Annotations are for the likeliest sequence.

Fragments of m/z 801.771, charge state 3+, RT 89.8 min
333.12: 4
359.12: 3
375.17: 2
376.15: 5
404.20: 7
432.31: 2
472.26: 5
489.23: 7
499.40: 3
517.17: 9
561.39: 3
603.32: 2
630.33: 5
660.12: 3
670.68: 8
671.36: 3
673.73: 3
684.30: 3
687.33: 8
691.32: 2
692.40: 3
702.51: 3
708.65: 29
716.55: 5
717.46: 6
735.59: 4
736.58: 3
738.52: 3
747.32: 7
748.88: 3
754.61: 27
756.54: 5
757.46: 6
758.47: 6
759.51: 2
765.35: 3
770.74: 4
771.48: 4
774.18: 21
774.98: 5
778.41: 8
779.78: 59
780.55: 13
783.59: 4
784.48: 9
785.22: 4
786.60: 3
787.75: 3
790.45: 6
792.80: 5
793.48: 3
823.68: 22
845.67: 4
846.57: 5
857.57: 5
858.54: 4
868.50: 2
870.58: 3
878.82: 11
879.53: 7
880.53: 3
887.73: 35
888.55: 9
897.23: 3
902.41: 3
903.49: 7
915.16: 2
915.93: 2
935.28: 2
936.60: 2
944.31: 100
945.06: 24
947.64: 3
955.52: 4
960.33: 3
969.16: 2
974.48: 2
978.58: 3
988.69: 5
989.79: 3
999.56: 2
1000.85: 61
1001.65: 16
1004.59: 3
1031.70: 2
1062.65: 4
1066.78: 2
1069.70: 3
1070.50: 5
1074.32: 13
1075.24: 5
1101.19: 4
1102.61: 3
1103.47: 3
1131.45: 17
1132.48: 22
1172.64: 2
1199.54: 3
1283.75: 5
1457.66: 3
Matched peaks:
mz,ion
717.46,y6
708.65,y13^2
774.18,y14^2 +M
823.68,y15^2 +V
887.73,y16^2 +Q
1000.85,y18^2 +II
1074.32,y19^2 +F
1131.45,y21^2 +GG
754.61,y21^3
404.20,b5
630.33,b7 +II
758.47,b8 +Q
784.48,b16-18^2
517.17,y4 or b6
878.82,y16-18^2 or y16-17^2
944.31,y17^2 or b19^2
759.51,b8 M+1
Interpretation: AAGGFIIQVMPGAKDETISKLEK (firm, 99%)
PTMs: none; Calculated monoisotopic mass: 2402.2879 Da; Explained intensity: 47%; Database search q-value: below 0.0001; Protein's organism: Staphylococcus aureus; Precursor neutral mass: 2402.291 Da

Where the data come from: Species: Staphylococcus aureus subsp. aureus str. Newman. The sample: strain: Newman; material: cells; medium: chemically defined medium without methionine; treatment: methionine addition after methionine deprivation; dose: 10 mM methionine; time: 240 min after methionine addition; method: Orbitrap Elite, label-free. The proteins had been digested by trypsin. Method used for fragmentation: CID. The fragment scans are low resolution (about ±0.5 m/z).